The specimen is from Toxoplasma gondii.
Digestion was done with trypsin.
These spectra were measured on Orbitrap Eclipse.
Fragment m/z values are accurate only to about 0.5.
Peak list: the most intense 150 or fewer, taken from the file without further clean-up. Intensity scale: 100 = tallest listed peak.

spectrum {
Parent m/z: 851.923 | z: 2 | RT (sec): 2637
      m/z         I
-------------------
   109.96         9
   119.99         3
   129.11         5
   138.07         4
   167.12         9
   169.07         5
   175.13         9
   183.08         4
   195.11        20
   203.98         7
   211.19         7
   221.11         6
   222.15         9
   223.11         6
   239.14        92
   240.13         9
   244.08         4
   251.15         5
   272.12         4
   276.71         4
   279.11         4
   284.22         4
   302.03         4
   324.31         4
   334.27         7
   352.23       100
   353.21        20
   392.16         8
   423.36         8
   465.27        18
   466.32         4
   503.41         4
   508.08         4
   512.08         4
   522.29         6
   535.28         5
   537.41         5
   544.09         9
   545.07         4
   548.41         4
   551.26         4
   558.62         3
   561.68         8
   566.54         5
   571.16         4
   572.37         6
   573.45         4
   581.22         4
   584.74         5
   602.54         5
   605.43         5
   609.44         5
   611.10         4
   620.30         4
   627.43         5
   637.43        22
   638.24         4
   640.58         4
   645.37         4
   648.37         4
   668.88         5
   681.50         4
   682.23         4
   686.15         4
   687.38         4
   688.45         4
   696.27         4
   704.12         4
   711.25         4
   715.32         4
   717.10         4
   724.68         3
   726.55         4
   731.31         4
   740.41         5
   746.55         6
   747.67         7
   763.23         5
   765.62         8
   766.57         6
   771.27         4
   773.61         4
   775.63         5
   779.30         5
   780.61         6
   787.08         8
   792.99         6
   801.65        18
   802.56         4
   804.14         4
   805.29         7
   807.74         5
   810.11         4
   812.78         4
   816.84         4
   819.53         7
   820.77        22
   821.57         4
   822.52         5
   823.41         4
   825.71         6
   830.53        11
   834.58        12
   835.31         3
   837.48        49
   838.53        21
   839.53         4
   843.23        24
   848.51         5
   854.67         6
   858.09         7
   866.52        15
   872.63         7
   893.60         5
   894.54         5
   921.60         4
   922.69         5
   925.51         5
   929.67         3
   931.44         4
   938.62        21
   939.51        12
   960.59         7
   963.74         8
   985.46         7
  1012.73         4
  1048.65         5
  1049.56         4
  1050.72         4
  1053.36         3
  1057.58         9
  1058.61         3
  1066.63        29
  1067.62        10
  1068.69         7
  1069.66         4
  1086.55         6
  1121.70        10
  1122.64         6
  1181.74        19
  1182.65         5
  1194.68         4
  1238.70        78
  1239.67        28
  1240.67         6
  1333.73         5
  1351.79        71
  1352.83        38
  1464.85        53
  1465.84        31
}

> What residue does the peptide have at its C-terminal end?
Arginine [R].

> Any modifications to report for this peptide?
Nope.

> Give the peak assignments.
y1 +R	175.13
y3 +FT	423.36
y6 +STE	740.41
y7 +P	837.48
y8 +T	938.62
y9 +Q	1066.63
y10 +D	1181.74
y11 +G	1238.70
y12 +L	1351.79
y13 +L	1464.85
y14^2 +H	801.65
b2 +TH	239.14
b3 +L	352.23
b4 +L	465.27
b6 +GD	637.43
b7 +Q	765.62
b8 +T	866.52
y7-18	819.53
y9-18	1048.65
y12-18	1333.73
b2-18	221.11
b2-17	222.15
b3-18	334.27
b8-18	848.51
a2	211.19
a3	324.31
a6	609.44
precursor-18^2	843.23
b3 isotope	353.21
b4 isotope	466.32
b6 isotope	638.24
y7 isotope	838.53
y8 isotope	939.51
y9 isotope	1067.62
y10 isotope	1182.65
y11 isotope	1239.67
y12 isotope	1352.83
y13 isotope	1465.84

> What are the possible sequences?
THLLGDQTPSTEFTR, 0.99